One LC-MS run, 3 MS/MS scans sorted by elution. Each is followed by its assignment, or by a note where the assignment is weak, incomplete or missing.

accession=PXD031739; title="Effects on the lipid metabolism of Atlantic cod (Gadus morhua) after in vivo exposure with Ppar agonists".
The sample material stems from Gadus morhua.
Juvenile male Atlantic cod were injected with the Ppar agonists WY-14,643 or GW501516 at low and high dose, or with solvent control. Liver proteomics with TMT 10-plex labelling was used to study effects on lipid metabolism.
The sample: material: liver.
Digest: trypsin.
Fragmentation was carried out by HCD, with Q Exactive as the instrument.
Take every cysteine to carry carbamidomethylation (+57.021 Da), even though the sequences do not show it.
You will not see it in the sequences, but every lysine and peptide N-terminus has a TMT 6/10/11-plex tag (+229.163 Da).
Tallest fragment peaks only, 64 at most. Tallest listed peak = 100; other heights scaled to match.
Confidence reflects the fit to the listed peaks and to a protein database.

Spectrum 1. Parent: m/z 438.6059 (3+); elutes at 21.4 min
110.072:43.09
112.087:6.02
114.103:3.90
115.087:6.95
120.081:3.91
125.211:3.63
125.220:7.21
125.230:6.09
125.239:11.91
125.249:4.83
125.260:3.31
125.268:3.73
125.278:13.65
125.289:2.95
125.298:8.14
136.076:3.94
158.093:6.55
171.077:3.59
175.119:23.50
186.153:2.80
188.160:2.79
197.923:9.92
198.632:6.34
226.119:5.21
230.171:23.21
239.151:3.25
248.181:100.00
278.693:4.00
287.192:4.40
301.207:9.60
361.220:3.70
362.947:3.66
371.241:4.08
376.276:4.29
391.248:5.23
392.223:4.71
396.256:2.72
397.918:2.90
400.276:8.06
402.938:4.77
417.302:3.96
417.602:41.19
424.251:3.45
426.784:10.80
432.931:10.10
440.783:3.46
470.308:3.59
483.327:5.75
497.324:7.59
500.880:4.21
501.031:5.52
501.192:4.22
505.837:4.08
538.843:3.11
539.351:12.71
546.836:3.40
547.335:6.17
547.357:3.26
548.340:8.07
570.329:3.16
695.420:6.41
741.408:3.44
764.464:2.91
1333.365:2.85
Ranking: no reliable match
Precursor neutral mass: 1312.796 Da

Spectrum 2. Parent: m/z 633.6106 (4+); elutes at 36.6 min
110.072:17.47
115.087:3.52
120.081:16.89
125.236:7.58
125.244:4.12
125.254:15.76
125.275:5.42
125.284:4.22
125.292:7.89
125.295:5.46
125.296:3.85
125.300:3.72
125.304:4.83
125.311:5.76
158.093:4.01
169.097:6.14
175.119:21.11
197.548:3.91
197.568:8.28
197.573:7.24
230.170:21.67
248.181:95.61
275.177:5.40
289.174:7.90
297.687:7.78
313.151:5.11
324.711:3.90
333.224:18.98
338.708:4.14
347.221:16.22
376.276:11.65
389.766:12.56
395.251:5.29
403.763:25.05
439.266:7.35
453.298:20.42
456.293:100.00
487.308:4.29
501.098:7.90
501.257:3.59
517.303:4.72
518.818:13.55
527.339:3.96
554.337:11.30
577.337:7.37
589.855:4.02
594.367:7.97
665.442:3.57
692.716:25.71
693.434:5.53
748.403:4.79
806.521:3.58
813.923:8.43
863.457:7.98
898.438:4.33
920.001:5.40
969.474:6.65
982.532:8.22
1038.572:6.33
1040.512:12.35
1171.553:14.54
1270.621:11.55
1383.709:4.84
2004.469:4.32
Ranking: no reliable match
Precursor neutral mass: 2530.413 Da

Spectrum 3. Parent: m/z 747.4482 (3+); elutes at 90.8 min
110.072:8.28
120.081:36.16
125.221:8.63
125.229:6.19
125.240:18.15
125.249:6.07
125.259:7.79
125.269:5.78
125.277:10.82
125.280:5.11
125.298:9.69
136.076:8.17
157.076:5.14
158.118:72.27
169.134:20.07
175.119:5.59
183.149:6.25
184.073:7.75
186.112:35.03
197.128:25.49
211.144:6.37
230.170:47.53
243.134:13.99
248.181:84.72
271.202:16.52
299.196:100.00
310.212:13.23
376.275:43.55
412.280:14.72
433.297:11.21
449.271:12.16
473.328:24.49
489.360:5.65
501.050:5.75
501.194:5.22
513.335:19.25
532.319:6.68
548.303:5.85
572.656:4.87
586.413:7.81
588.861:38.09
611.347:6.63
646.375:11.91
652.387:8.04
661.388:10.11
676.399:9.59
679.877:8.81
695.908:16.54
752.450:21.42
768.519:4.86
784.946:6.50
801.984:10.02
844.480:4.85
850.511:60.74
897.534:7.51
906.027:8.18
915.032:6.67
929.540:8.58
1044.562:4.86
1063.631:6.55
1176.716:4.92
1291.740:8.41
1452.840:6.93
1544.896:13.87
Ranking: unassigned
Precursor neutral mass: 2239.323 Da